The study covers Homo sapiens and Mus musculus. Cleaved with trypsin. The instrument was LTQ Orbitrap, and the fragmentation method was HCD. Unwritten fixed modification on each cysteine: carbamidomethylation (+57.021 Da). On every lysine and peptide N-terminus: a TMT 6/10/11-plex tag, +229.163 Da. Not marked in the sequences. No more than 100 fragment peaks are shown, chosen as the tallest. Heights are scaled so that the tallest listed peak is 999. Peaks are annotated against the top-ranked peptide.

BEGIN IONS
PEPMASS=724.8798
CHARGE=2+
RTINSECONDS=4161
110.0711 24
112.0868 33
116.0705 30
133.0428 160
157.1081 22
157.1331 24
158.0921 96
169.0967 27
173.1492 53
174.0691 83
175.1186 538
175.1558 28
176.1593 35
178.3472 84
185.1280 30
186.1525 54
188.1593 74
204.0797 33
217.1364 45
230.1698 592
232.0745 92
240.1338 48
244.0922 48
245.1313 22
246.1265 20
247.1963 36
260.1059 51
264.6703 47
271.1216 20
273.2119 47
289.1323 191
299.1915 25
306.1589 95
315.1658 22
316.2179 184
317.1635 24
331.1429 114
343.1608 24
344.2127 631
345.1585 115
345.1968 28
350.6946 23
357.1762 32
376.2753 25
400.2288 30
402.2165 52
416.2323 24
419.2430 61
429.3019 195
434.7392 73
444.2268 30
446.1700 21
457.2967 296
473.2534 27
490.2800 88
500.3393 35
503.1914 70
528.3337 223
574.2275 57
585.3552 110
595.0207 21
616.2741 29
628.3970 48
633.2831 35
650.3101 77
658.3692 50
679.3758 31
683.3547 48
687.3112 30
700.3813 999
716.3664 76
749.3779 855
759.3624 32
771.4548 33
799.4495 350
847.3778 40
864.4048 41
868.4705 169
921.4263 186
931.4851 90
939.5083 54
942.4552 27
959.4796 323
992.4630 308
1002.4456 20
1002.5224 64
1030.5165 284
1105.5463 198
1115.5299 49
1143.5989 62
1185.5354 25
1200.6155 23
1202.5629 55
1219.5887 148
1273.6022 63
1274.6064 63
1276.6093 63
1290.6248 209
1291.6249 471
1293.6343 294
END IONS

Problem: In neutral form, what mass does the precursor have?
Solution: It comes to 1447.745 Da, via (m/z − 1.00728) × 2.

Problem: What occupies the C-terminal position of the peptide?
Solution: Arginine (R).

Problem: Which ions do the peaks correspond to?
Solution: 700.3813 = b5+ | 749.3779 = y6+ | 344.2127 = b1+ | 230.1698 = cleaved tag | 175.1186 = y1+ | 799.4495 = b6+ | 959.4796 = b7+ | 992.4630 = y9+ | 457.2967 = b2+ | 1030.5165 = b8+ | 528.3337 = b3+ | 1105.5463 = y10+ | 429.3019 = a2+ | 289.1323 = y2-NH3+ | 921.4263 = y8+ | 316.2179 = a1+ | 133.0428 = Imm-C(cam) | 345.1585 = internal CAI | 331.1429 = internal VCA | 585.3552 = b4+ | 158.0921 = y1-NH3+ | 306.1589 = y2+ | 232.0745 = internal CA | 931.4851 = a7+ | 490.2800 = y4+ | 650.3101 = y5+ | 716.3664 = prec-NH3++ | 1002.5224 = a8+ | 1143.5989 = b9+ | 419.2430 = y3+ | 402.2165 = y3-NH3+ | 260.1059 = internal VC | 244.0922 = internal AGD | 683.3547 = b5-NH3+ | 217.1364 = internal IM-CO | 864.4048 = y7+ | 847.3778 = y7-NH3+ | 500.3393 = a3+ | 633.2831 = y5-NH3+ | 771.4548 = a6+ | 112.0868 = Imm-R-NH3 | 204.0797 = internal CA-CO | 357.1762 = internal LAGD | 444.2268 = internal VCAI | 185.1280 = internal LA | 473.2534 = y4-NH3+ | 942.4552 = b7-NH3+ | 157.1331 = internal LA-CO | 343.1608 = internal AGDV | 245.1313 = internal IM | 157.1081 = y1-H2O+ | 446.1700 = internal DVCA

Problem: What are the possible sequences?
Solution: NLAGDVCAIMR [very high]

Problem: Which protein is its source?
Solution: SWI/SNF complex subunit SMARCC2 (SMARCC2, Q8TAQ2, Homo sapiens), residues 489 to 499; the same sequence is also encoded elsewhere (other genes: 1).

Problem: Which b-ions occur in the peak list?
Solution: b1, b2, b3, b4, b5, b6, b7, b8 and b9.